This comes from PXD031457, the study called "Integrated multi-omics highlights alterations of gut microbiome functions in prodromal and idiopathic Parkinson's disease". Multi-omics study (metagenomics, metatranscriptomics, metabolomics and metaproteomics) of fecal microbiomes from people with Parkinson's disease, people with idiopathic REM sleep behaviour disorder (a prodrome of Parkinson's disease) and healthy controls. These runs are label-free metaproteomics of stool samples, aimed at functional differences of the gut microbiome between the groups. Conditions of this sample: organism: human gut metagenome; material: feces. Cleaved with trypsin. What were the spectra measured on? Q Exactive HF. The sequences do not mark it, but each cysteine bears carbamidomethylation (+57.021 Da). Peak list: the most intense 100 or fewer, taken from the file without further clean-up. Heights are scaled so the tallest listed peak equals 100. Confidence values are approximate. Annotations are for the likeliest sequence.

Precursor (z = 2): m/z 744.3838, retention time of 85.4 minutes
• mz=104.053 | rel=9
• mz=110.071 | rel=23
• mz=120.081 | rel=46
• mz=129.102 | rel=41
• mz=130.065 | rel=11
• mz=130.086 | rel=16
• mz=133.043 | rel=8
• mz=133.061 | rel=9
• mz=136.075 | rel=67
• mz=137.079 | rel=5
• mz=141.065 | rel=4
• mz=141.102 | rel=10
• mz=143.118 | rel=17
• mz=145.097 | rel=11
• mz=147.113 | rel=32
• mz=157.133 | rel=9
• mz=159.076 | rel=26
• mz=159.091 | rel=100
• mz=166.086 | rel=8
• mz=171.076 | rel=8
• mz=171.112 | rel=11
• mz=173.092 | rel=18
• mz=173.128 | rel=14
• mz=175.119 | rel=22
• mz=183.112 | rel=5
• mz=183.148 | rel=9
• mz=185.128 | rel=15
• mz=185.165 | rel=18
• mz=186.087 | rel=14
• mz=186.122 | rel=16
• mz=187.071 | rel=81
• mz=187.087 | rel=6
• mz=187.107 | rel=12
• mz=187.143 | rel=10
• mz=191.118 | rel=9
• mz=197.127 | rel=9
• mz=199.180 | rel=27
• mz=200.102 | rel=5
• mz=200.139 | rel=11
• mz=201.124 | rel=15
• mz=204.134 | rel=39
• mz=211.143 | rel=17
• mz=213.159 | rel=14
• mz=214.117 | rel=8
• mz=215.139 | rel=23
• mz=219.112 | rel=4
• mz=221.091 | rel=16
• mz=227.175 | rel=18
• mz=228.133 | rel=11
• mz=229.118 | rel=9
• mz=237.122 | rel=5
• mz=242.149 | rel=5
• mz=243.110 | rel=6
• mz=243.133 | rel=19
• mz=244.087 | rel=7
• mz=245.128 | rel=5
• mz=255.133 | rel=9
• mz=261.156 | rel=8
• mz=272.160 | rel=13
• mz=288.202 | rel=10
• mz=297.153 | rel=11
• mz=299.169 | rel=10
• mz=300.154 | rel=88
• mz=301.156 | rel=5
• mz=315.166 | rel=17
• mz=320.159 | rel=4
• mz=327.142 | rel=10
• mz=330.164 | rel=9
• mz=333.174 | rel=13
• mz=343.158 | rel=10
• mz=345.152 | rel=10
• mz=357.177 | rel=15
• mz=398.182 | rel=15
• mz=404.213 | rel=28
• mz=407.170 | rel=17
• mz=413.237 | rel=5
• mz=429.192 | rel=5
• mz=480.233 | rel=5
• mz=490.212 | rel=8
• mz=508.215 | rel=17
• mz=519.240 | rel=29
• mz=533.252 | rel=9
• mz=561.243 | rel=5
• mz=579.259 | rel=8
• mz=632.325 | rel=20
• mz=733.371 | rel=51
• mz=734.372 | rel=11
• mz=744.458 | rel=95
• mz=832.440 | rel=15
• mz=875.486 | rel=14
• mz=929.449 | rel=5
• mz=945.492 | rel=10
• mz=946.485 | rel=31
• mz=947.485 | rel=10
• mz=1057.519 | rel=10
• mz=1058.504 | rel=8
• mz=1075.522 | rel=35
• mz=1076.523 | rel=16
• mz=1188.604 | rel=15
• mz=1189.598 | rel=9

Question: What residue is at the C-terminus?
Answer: Residue: lysine (K).

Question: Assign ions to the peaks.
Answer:
m/z 147.11: y1+
m/z 204.13: y2+
m/z 333.17: y3+
m/z 404.21: y4+
m/z 519.24: y5+
m/z 632.33: y6+
m/z 733.37: y7+
m/z 832.44: y8+
m/z 946.49: y9+
m/z 1075.52: y10+
m/z 1188.60: y11+
m/z 187.07: b2+
m/z 300.15: b3+
m/z 413.24: b4+
m/z 129.10: y1-H2O+
m/z 130.09: y1-NH3+
m/z 186.12: y2-H2O+
m/z 187.11: y2-NH3+
m/z 315.17: y3-H2O+
m/z 929.45: y9-NH3+
m/z 1057.52: y10-H2O+
m/z 1058.50: y10-NH3+
m/z 159.08: a2+
m/z 272.16: a3+
m/z 330.16: int TLD
m/z 343.16: int ENV
m/z 357.18: int LEN
m/z 301.16: b3+ isotope
m/z 734.37: y7+ isotope
m/z 947.49: y9+ isotope
m/z 1076.52: y10+ isotope
m/z 1189.60: y11+ isotope

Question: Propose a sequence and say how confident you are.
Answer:
  N(deam)ALLENVTLDAEGK	high